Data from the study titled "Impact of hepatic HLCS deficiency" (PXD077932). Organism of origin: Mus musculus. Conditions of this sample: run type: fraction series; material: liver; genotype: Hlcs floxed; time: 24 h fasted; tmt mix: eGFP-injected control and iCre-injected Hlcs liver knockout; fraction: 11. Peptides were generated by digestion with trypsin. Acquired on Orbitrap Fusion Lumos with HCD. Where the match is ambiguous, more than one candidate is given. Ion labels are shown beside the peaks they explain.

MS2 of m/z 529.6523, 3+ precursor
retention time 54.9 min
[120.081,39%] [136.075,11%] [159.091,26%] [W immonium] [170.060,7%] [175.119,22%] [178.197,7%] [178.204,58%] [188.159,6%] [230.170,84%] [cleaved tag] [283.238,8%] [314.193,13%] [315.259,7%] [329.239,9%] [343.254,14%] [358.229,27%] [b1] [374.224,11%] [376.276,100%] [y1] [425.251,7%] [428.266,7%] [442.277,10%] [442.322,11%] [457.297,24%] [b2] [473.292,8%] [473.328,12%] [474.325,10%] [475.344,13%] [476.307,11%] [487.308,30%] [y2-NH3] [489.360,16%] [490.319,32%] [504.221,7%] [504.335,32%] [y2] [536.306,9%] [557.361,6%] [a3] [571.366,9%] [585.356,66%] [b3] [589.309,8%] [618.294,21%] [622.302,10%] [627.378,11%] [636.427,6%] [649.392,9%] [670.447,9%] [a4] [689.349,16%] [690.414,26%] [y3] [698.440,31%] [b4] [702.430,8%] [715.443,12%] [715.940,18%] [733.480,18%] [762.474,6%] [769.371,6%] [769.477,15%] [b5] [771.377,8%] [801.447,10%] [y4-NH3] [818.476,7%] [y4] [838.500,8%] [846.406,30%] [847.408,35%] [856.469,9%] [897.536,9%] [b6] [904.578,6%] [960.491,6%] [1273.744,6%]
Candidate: (tmt)-QVQLAQWQK(tmt)
Certainty: confident
Lower-ranked matches: n/a
PTMs: a TMT 6/10/11-plex tag on the N-terminus and a TMT 6/10/11-plex tag on K9; Molecular formula: C67[13C]8H121N17[15N]2O18; Theoretical neutral mass: 1585.9346 Da; Precursor mass error: +0.3 ppm; Share of listed intensity explained: 44%; Bond coverage: 8 of 8; Species: Mus musculus; Measured neutral mass: 1585.935 Da; Order taken from the database: none